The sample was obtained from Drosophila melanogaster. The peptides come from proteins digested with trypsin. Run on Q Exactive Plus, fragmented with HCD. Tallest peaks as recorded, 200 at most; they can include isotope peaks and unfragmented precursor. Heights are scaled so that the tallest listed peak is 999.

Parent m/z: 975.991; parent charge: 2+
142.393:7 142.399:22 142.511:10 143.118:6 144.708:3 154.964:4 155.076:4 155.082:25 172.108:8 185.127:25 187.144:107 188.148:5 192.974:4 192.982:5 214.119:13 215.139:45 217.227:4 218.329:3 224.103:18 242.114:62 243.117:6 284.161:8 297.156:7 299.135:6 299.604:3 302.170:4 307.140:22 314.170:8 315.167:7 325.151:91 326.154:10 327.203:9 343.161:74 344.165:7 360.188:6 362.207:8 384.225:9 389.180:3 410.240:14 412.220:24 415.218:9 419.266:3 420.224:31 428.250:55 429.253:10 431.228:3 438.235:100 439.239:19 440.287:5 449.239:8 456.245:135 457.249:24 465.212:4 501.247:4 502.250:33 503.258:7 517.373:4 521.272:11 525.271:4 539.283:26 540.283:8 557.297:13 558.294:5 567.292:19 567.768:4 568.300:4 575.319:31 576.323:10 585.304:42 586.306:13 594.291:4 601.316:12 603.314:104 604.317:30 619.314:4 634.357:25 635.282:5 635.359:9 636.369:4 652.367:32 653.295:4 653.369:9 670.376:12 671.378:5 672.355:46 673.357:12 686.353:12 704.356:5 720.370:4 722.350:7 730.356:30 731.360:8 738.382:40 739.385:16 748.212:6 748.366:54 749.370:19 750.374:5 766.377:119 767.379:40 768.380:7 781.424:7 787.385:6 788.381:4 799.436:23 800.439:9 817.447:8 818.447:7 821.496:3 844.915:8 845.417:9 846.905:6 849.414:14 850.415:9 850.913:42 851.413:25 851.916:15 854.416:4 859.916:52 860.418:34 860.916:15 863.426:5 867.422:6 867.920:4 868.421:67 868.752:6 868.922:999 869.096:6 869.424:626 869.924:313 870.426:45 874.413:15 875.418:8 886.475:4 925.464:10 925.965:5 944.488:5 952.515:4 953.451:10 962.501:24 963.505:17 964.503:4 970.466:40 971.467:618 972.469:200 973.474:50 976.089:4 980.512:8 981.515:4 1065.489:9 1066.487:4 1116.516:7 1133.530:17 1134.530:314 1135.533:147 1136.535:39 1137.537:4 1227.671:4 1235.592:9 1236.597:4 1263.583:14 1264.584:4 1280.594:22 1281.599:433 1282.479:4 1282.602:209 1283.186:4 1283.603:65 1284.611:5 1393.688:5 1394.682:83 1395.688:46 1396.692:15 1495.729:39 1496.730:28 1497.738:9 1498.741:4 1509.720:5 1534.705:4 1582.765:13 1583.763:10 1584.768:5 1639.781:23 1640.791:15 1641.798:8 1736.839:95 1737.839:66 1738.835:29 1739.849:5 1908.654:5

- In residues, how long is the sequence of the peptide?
  18 residues.

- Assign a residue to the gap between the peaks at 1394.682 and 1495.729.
  It works out to 101.047, which fits threonine (T) (residue mass 101.048).

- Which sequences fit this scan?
  1. TIPGSTIFYPSDAVSTER(+10), 99%

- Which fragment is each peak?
  868.92 = y16²⁺, 869.42 = y16²⁺+i, 971.47 = y9, 1281.60 = y11, 1134.53 = y10, 869.92 = y16²⁺+2i, 1282.60 = y11+i, 972.47 = y9+i, 1135.53 = y10+i, 456.25 = b5, 187.14 = a2, 603.31 = int. PGSTIF, 438.24 = b5-H2O, 1736.84 = y16, 1394.68 = y12, 343.16 = int. PGST, 1737.84 = y16+i, 1283.60 = y11+2i, 242.11 = int. PGS, 428.25 = a5, 748.37 = y13²⁺, 859.92 = y16-H2O²⁺, 973.47 = y9+2i, 1395.69 = y12+i, 672.36 = y6, 870.43 = y16²⁺+3i, 215.14 = b2, 1495.73 = y13, 1136.54 = y10+2i, 860.42 = y16-H2O²⁺+i, 502.25 = y4, 652.37 = b7-H2O, 604.32 = int. PGSTIF+i, 1738.84 = y16+2i, 1496.73 = y13+i, 539.28 = b6-H2O, 155.08 = int. PG, 185.13 = y1, 457.25 = b5+i, 962.50 = b9-H2O, 1639.78 = y15, 799.44 = b8-H2O, 439.24 = b5-H2O+i, 224.10 = int. PGS-H2O, 963.51 = b9-H2O+i, 860.92 = y16-H2O²⁺+2i, 1640.79 = y15+i, 874.41 = y8, 1396.69 = y12+2i, 1263.58 = y11-H2O, 1582.77 = y14, 557.30 = b6, 673.36 = y6+i, 670.38 = b7, 601.32 = y5, 1583.76 = y14+i, 925.46 = y17²⁺, 429.25 = a5+i, 953.45 = y9-H2O, 800.44 = b8-H2O+i, 415.22 = y3, 653.37 = b7-H2O+i, 1497.74 = y13+2i, 1641.80 = y15+2i, 980.51 = b9, 362.21 = int. TIF, 817.45 = b8, 314.17 = y2, 540.28 = b6-H2O+i, 875.42 = y8+i, 449.24 = int. STIF, 284.16 = int. STI-H2O, 503.26 = y4+i, 818.45 = b8+i, 1116.52 = y10-H2O, 344.17 = int. PGST+i, 787.39 = y7, 243.12 = int. PGS+i, 1739.85 = y16+3i, 188.15 = a2+i, 671.38 = b7+i, 925.97 = y17²⁺+i, 1284.61 = y11+3i, 1584.77 = y14+2i, 964.50 = b9-H2O+2i, 981.52 = b9+i, 525.27 = int. TIFY, 567.77 = y10²⁺, 1264.58 = y11-H2O+i, 1137.54 = y10+3i, 1498.74 = y13+3i, 952.52 = a9, 302.17 = int. STI

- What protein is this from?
  transketolase (Tkt, Q9VHN7), residues 443 to 460.